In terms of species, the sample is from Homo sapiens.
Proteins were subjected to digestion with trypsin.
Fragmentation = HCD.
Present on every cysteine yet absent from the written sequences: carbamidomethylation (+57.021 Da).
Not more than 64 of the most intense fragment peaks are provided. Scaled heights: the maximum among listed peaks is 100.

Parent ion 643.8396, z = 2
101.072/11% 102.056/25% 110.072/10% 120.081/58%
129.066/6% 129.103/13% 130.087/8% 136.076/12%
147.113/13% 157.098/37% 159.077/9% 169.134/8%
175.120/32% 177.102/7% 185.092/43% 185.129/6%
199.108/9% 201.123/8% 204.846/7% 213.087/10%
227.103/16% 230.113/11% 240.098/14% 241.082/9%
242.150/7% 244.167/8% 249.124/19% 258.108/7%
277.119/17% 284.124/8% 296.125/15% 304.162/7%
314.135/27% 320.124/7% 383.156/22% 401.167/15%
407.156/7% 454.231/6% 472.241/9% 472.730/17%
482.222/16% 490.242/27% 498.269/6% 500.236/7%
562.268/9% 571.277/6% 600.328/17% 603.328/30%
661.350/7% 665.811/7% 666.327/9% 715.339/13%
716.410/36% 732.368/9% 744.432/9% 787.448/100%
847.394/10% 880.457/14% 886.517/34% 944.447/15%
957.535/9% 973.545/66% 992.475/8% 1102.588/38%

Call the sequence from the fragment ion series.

Precursor at m/z 643.8396 and 2+, hence neutral mass 1285.665 Da.

y series, C-terminal residue first, counted from water plus a proton (19.018):
y1 175.120: +156.102 = R
y2 304.162: +129.042 = E
y3 490.242: +186.080 = W
y4 603.328: +113.086 = L/I
y5 716.410: +113.082 = L/I
y6 787.448: +71.038 = A
y7 886.517: +99.069 = V
y8 973.545: +87.028 = S
y9 1102.588: +129.043 = E
Step from the last y ion to MH+: 184.08 = possibly P + S (order not shown)

With a proton (1.007) as the starting point, the b ladder from the N-terminus reads:
b2 185.092: +184.085 = possibly P + S (order not shown)
b3 314.135: +129.043 = E
b4 401.167: +87.032 = S
b5 500.236: +99.069 = V
b6 571.277: +71.041 = A

Partial sequence: {184.085}ESVALLWER. Leu and Ile weigh the same, so both are written L.

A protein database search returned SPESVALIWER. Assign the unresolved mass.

SP accounts for the 184.085 gap (calc. 184.085).
Whole peptide: calculated 1285.667 Da, measured 1285.665.

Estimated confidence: 0.99
Fragment annotation: 175.120 (y1) | 304.162 (y2) | 490.242 (y3) | 603.328 (y4) | 716.410 (y5) | 787.448 (y6) | 886.517 (y7) | 973.545 (y8) | 1102.588 (y9) | 600.328 (y10++) | 185.092 (b2) | 314.135 (b3) | 401.167 (b4) | 500.236 (b5) | 571.277 (b6) | 296.125 (b3-H2O) | 383.156 (b4-H2O) | 482.222 (b5-H2O) | 157.098 (a2) | 472.241 (a5) | 185.129 (internal AL) | 199.108 (internal PE-CO) | 227.103 (internal PE) | 102.056 (E immonium)